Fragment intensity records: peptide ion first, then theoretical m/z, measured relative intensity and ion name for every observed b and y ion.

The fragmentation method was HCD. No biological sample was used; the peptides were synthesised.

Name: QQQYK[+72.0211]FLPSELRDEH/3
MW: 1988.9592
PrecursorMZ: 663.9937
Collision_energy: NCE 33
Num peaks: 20
156.077 14 y1
257.124 8 b2
285.119 5 y2
335.169 2 y5++
374.685 3 b5++
385.183 2 b3
443.207 4 y7++
491.733 52 y8++
548.275 9 y9++
556.247 2 y4
669.331 10 y5
721.867 3 y11++
748.362 8 b5
798.374 4 y6
803.399 2 y12++
885.406 17 y7
895.431 2 b6
982.459 100 y8
1095.543 11 y9
1242.611 11 y10

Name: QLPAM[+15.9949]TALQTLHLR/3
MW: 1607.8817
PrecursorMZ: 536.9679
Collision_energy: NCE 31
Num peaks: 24
175.119 100 y1
213.135 9 y3++
242.150 64 b2
269.677 10 y4++
288.203 44 y2
320.200 11 y5++
384.230 17 y6++
425.262 80 y3
440.772 11 y7++
476.290 8 y8++
526.814 19 y9++
538.346 49 y4
600.332 33 y10++
635.850 36 y11++
639.394 90 y5
658.323 6 b6
684.377 70 y12++
729.360 12 b7
767.452 72 y6
880.536 48 y7
951.573 24 y8
970.503 2 b9
1052.621 30 y9
1199.656 8 y10

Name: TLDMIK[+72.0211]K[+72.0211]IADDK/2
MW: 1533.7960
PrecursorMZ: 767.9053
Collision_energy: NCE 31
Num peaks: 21
147.113 33 y1
215.139 53 b2
262.140 37 y2
330.166 100 b3
377.167 35 y3
448.204 51 y4
461.206 26 b4
487.765 5 b7++
537.806 3 y8++
544.307 6 b8++
561.288 43 y5
574.291 6 b5
717.381 2 y11++
761.404 52 y6
774.407 6 b6
961.520 82 y7
974.523 6 b7
1074.604 44 y8
1205.645 10 y9
1273.671 2 b10
1320.672 30 y10

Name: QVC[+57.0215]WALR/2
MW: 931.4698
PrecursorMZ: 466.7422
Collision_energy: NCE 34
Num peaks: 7
175.119 63 y1
228.134 6 b2
288.203 19 y2
359.240 49 y3
545.319 56 y4
705.350 100 y5
804.419 11 y6

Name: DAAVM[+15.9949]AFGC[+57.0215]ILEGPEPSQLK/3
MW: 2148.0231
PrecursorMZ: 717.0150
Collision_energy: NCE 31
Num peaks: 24
147.113 19 y1
187.071 41 b2
258.108 46 b3
260.197 7 y2
286.674 6 y5++
351.195 1 y6++
357.177 14 b4
388.255 3 y3
399.721 25 y7++
428.232 5 y8++
475.287 5 y4
492.753 1 y9++
504.212 12 b5
572.340 100 y5
575.249 11 b6
701.383 9 y6
722.318 12 b7
779.339 8 b8
798.436 58 y7
855.457 96 y8
981.987 1 y18++
984.500 49 y9
1097.584 35 y10
1210.668 1 y11

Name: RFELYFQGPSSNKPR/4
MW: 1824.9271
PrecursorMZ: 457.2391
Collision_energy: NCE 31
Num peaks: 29
175.119 95 y1
257.658 4 y4++
272.172 51 y2
273.655 5 b4++
301.174 2 y5++
304.177 15 b2
324.174 4 y9+++
344.690 6 y6++
393.217 27 y7++
400.267 16 y3
421.728 87 y8++
428.721 4 b6++
433.219 57 b3
485.757 43 y9++
514.310 24 y4
546.303 83 b4
557.283 5 y14+++
559.291 41 y10++
601.342 14 y5
688.374 28 y6
697.365 9 y12++
709.367 100 b5
713.841 2 b12++
785.426 15 y7
826.415 1 b14++
842.448 32 y8
856.435 12 b6
970.506 2 y9
984.494 1 b7

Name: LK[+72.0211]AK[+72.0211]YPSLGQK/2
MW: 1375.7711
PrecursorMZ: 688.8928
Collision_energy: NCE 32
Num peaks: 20
147.113 17 y1
275.171 4 y2
314.207 91 b2
332.193 16 y3
385.245 38 b3
445.277 12 y4
496.774 2 y8++
523.300 1 b8++
532.309 6 y5
585.361 14 b4
629.362 93 y6
632.351 11 y10++
748.424 4 b5
792.425 62 y7
845.477 1 b6
992.541 44 y8
1063.578 100 y9
1102.614 7 b9
1230.673 1 b10
1263.694 1 y10